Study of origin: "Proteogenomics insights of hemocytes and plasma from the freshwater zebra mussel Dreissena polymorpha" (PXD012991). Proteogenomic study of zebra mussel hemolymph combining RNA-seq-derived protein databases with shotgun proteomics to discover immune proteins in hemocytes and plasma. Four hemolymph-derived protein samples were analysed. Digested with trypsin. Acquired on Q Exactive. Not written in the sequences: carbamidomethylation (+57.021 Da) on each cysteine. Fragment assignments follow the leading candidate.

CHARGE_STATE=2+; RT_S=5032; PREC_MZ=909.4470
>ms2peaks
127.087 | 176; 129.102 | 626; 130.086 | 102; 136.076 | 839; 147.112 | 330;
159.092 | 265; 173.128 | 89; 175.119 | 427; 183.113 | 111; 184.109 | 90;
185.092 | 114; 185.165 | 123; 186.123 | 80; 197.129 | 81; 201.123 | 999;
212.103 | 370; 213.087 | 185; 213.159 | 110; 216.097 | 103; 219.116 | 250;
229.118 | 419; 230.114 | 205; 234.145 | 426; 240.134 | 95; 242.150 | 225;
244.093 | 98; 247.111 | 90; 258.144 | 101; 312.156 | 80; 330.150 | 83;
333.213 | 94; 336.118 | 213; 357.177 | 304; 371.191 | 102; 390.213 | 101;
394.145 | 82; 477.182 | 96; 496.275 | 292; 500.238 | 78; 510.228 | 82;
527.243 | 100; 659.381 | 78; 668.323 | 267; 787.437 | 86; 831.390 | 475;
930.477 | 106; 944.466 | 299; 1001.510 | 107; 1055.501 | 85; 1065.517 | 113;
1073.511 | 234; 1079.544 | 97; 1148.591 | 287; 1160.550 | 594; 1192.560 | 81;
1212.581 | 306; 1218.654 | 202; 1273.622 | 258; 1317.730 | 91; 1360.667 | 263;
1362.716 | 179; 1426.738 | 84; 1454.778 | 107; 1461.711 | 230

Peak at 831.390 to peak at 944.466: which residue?
With a residue mass of 113.084, leucine or isoleucine (L/I) matches the gap of 113.076.

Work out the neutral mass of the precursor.
M = (m/z − 1.00728) × 2 = 1816.879 Da.

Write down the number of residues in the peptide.
16 residues in total.

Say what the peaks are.
y1 +K at 147.11 | y2 +S at 234.15 | y3 +V at 333.21 | y4 +Y at 496.28 | y6 +GD at 668.32 | y7 +Y at 831.39 | y8 +L at 944.47 | y9 +E at 1073.51 | y10 +S at 1160.55 | y11 +L at 1273.62 | y12 +S at 1360.67 | y13 +T at 1461.71 | b2 +DL at 229.12 | b3 +Q at 357.18 | y1-H2O at 129.10 | y1-NH3 at 130.09 | y9-H2O at 1055.50 | b5-H2O at 527.24 | a2 at 201.12 | int QT-H2O at 212.10 | int QT at 230.11 | int LQ at 242.15 | int YGD at 336.12 | imm(Y) at 136.08

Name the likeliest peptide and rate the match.
DLQTSLSELYGDYVSK - 99%